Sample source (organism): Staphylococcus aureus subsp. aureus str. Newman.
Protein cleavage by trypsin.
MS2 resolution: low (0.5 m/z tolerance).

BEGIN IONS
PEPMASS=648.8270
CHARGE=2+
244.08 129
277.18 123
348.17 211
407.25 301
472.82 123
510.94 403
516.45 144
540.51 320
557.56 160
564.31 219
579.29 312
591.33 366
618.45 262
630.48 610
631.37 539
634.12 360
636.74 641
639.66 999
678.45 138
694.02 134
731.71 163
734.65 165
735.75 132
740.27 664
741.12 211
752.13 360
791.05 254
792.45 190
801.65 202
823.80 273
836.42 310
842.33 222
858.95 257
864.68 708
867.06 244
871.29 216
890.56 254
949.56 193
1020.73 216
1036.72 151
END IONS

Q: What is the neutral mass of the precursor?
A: The calculation (m/z − 1.00728) × 2 returns 1295.639 Da.

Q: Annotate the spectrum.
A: prec-H2O^2 at 639.66, y9^2 at 510.94, y5 at 579.29, y7 at 836.42, y3 at 407.25, b8 at 890.56, b3 at 348.17, y8 at 949.56, y2 at 244.08, b2 at 277.18

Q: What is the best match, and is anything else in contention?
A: {"FEAIEKGDYPK": 0.99}